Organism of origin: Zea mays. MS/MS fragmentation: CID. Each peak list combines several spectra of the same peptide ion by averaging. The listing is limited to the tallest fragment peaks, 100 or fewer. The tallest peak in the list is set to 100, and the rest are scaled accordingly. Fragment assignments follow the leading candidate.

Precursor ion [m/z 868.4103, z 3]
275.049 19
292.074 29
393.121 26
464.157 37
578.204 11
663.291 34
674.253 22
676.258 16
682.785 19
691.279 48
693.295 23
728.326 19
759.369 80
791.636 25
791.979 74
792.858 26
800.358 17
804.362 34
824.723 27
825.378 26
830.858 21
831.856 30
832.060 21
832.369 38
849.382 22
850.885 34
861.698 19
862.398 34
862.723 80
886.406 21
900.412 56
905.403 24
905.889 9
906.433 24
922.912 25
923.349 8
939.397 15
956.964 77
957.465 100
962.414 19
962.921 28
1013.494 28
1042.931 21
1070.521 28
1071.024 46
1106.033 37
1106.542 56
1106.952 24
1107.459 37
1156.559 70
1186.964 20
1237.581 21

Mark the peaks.
y7 at 759.37 | y8 at 906.43 | y14²⁺ at 800.36 | y15²⁺ at 850.89 | y16²⁺ at 900.41 | y17²⁺ at 956.96 | y18²⁺ at 1013.49 | y19²⁺ at 1070.52 | y20²⁺ at 1106.03 | y21²⁺ at 1156.56 | y22³⁺ at 824.72 | b2 at 292.07 | b3 at 393.12 | b4 at 464.16 | b5 at 578.20 | b6 at 691.28 | b7 at 804.36 | b13²⁺ at 728.33 | b15²⁺ at 849.38 | b16²⁺ at 922.91 | b6-NH3 at 674.25 | b8-NH3 at 886.41 | b11-H2O at 1237.58 | b17-NH3²⁺ at 962.92 | a6 at 663.29 | parent-H2O³⁺ at 862.40 | parent-NH3³⁺ at 862.72 | y17²⁺ isotope at 957.47 | y19²⁺ isotope at 1071.02 | y20²⁺ isotope at 1106.54

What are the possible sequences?
MC(cam)TANLIVTNHEAQNFPGC(cam)NLAK [firm, 99%]